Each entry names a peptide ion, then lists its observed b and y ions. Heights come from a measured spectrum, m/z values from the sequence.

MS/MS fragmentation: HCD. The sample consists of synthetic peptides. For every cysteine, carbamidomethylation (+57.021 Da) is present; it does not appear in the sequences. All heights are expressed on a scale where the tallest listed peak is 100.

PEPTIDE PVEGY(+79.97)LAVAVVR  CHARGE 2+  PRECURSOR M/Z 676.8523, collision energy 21
175.119[49] [y1]
197.128[84] [b2]
274.187[30] [y2]
326.171[70] [b3]
373.256[22] [y3]
383.193[13] [b4]
444.293[64] [y4]
543.361[29] [y5]
578.792[50] [y10^2]
614.398[31] [y6]
626.222[25] [b5]
628.326[18] [y11^2]
727.482[28] [y7]
739.306[25] [b6]
810.343[22] [b7]
909.412[62] [b8]
970.512[16] [y8]
980.449[23] [b9]
1027.534[100] [y9]
1079.517[26] [b10]
1156.576[68] [y10]
1178.586[27] [b11]
1255.645[6] [y11]

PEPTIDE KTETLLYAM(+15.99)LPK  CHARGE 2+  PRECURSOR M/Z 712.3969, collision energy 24
147.113[16] [y1]
230.150[24] [b2]
244.166[100] [y2]
357.250[19] [y3]
359.193[14] [b3]
460.240[13] [b4]
573.324[49] [b5]
575.322[37] [y5]
639.344[10] [b11^2]
648.349[11] [y11^2]
686.408[46] [b6]
738.385[89] [y6]
849.472[26] [b7]
851.470[80] [y7]
964.554[41] [y8]
1065.601[41] [y9]
1067.544[24] [b9]
1180.628[70] [b10]
1194.644[56] [y10]
1277.681[11] [b11]
1295.692[84] [y11]

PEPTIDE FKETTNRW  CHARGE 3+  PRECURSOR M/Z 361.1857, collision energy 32
205.097[7] [y1]
276.171[10] [b2]
361.198[57] [y2]
405.213[12] [b3]
467.741[6] [y7^2]
475.241[100] [y3]
506.261[4] [b4]
576.289[28] [y4]
677.337[21] [y5]
806.379[19] [y6]

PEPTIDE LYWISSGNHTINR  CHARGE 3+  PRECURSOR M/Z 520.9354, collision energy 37
175.119[19] [y1]
277.155[13] [b2]
289.162[8] [y2]
320.680[9] [y5^2]
377.701[4] [y6^2]
402.246[14] [y3]
406.212[8] [y7^2]
449.728[19] [y8^2]
493.244[49] [y9^2]
503.294[33] [y4]
549.786[19] [y10^2]
640.353[18] [y5]
754.395[6] [y6]
811.417[19] [y7]
898.449[24] [y8]
985.481[100] [y9]
1098.565[21] [y10]

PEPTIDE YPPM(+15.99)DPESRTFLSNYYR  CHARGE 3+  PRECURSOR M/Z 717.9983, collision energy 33
175.119[9] [y1]
261.123[6] [b2]
501.246[2] [y3]
615.289[1] [y4]
653.831[20] [y10^2]
702.321[4] [y5]
766.878[100] [y12^2]
815.405[4] [y6]
824.392[8] [y13^2]
897.909[5] [y14^2]
946.436[26] [y15^2]
962.473[3] [y7]
1063.521[3] [y8]

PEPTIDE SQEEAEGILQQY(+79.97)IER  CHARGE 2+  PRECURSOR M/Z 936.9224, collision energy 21
175.119[13] [y1]
216.098[13] [b2]
304.162[12] [y2]
345.140[11] [b3]
417.246[11] [y3]
474.183[20] [b4]
545.220[22] [b5]
660.275[21] [y4]
674.263[36] [b6]
731.284[15] [b7]
788.334[28] [y5]
829.377[30] [y13^2]
844.368[57] [b8]
916.392[28] [y6]
957.452[37] [b9]
1029.476[100] [y7]
1085.511[15] [b10]
1142.561[15] [y8]
1199.582[68] [y9]
1213.570[5] [b11]
1328.625[25] [y10]
1399.662[25] [y11]
1528.704[4] [y12]
1569.683[5] [b13]
1698.726[4] [b14]

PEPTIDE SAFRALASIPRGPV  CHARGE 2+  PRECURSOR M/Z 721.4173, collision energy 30
159.076[7] [b2]
215.139[47] [y2]
272.160[17] [y3]
462.246[28] [b4]
525.314[56] [y5]
533.283[12] [b5]
585.841[100] [b11^2]
614.352[34] [b12^2]
638.398[17] [y6]
642.383[17] [y12^2]
717.404[15] [b7]
725.430[31] [y7]
796.468[43] [y8]
804.436[18] [b8]
909.552[27] [y9]
917.520[74] [b9]
980.589[41] [y10]

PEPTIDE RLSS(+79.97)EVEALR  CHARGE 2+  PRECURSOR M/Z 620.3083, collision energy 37
175.119[100] [y1]
270.192[19] [b2]
288.203[7] [y2]
357.224[10] [b3]
359.240[57] [y3]
376.671[2] [b6^2]
488.283[13] [y4]
587.351[28] [y5]
653.265[2] [b5]
716.394[22] [y6]
752.334[7] [b6]
881.376[9] [b7]
952.414[7] [b8]